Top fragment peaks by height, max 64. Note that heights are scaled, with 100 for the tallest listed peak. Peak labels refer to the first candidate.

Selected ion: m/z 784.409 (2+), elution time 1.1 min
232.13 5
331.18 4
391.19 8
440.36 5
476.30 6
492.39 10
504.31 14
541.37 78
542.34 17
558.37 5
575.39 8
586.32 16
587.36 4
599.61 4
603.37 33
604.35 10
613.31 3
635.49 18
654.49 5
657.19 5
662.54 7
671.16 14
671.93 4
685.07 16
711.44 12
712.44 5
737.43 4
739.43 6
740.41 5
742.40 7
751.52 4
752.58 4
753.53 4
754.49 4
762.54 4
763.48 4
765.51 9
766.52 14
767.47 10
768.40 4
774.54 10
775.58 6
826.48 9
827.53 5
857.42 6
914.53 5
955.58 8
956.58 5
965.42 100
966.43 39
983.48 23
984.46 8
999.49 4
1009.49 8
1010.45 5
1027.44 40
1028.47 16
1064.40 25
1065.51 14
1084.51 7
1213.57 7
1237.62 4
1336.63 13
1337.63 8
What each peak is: 232.13: y2, 331.18: y3, 541.37: y5, 654.49: y6, 711.44: y7, 826.48: y8, 955.58: y9, 1084.51: y10, 1213.57: y11, 613.31: b5, 742.40: b6, 857.42: b7, 914.53: b8, 1027.44: b9, 1237.62: b11, 1336.63: b12, 1009.49: b9-H2O, 999.49: a9, 542.34: y5 13C, 712.44: y7 13C, 827.53: y8 13C, 956.58: y9 13C, 1028.47: b9 13C, 1337.63: b12 13C
First choice: LLQEEEDGLPLVGR (90%)
Modified residues: none; Elemental formula: C68H114N18O24; Monoisotopic mass: 1566.8253 Da; Share of listed intensity explained: 36%; Backbone bonds with an ion: 9 of 13; Observed mass: 1566.803 Da

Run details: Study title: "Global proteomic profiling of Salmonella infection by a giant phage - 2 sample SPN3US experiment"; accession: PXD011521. The enzyme used for digestion was trypsin. Tandem mass spectra were obtained on LTQ Orbitrap Velos. Fragment tolerance: 0.5 m/z.